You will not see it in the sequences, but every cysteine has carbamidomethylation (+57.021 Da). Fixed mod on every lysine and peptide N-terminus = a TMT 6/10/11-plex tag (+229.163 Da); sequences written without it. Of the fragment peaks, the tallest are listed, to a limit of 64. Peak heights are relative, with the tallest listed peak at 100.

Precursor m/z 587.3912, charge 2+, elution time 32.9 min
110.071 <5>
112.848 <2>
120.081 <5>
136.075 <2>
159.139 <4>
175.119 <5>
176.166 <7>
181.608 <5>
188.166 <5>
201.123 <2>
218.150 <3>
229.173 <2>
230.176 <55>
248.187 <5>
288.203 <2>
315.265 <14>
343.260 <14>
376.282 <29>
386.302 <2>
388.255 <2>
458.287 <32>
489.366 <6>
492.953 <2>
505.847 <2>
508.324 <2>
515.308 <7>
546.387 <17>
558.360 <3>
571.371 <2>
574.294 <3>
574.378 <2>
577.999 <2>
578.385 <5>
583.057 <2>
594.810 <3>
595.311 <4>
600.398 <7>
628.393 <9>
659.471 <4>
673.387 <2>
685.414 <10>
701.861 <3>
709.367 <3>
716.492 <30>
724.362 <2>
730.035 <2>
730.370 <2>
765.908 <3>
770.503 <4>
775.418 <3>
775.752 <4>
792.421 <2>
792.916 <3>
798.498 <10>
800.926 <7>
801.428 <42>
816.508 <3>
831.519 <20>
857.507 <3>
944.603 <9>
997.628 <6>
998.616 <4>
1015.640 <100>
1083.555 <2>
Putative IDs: {"IDGLGIK": "secure"}
Mods: only the fixed ones | Calculated monoisotopic mass: 1172.7535 Da | Precursor mass error: +12.3 ppm | Bond coverage: 6 of 6 | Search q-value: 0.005 | Species: Escherichia coli | Neutral mass: 1172.768 Da | Stretches of unproven order: none
Fragment annotation: 315.265 = a1 | 343.260 = b1 | 376.282 = y1 | 458.287 = b2 | 489.366 = y2 | 515.308 = b3 | 546.387 = y3 | 578.385 = parent-H2O 2+ | 600.398 = a4 | 628.393 = b4 | 659.471 = y4 | 685.414 = b5 | 716.492 = y5 | 770.503 = a6 | 798.498 = b6 | 831.519 = y6

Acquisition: Organism of origin: Escherichia coli. The study tests how a high-abundance recombinant protein (BSA) interferes with quantification of E. coli host cell proteins in TMT-multiplexed carrier-proteome experiments. It compares MS2 and MS3 (SPS with real-time search) acquisition methods and introduces an interference detection channel to flag co-isolation and co-fragmentation. Sample details: strain: DH5-alpha; material: cell lysate digest; medium: LB broth. Digested with trypsin. How were the spectra acquired? On Orbitrap Fusion, using HCD.